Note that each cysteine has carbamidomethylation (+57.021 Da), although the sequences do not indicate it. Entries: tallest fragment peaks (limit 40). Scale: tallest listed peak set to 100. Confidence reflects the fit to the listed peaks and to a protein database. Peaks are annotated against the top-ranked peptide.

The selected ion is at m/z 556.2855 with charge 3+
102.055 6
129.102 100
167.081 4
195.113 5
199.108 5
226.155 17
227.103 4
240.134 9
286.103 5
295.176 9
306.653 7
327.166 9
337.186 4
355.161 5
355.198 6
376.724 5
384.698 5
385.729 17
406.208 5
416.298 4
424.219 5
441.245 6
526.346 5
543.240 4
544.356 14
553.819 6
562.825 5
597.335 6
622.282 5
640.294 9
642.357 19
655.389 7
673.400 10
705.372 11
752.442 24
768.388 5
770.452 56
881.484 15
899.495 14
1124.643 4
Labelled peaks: none
Candidate peptides: none found
Observed mass: 1665.835 Da

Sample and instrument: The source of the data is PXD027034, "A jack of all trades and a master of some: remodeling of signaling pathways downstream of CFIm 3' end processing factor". Source species: Homo sapiens. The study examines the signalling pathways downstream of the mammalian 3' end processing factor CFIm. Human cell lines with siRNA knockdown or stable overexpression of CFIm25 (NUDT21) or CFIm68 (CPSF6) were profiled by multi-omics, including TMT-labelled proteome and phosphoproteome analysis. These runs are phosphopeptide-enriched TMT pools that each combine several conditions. Recorded for this sample: material: cultured cells (cell line). The instrument was Q Exactive HF.